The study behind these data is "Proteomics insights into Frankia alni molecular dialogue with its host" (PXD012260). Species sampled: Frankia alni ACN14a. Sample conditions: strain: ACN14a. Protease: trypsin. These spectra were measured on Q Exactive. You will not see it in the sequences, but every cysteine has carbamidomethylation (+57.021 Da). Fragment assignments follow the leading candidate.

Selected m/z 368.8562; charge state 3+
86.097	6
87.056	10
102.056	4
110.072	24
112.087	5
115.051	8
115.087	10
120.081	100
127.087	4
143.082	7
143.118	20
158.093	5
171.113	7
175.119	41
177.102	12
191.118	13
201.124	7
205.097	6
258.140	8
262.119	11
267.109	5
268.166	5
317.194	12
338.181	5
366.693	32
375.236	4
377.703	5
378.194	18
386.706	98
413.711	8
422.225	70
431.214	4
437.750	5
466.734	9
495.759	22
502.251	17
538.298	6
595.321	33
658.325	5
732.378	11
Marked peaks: 175.12 (y1 +R); 317.19 (y3 +AA); 338.18 (y6^2 +SRD); 386.71 (y7^2 +P); 422.23 (y8^2 +A); 495.76 (y9^2 +F); 115.05 (b2 +GG); 262.12 (b3 +F); 158.09 (y1-17); 658.33 (y6-17); 377.70 (y7-18^2); 378.19 (y7-17^2); 413.71 (y8-17^2); 87.06 (a2); 115.09 (int(AA-28)); 143.08 (int(AA)); 177.10 (int(GF-28)); 205.10 (int(GF)); 112.09 (imm R-17); 120.08 (imm F)
Interpretation: GGFAPSRDAAR
Est. probability: 99%
Alternatives: -
Modifications: none
Elemental formula: C46H73N17O15
Error: -0.4 ppm
Intensity explained: 67%
Bond coverage: 6 of 10
Protein match: Small ribosomal subunit protein uS4 (rpsD, Q0RRP4)
Location: 107-117
Taxon: Frankia alni
Stretches of unproven order: S6-D8
Further peaks fit a co-eluting peptide: VAAEHGYTVR, 3+, precursor 368.19. Ions: 171.11 (b2); 375.24 (y3); 538.30 (y4); 595.32 (y5); 732.38 (y6)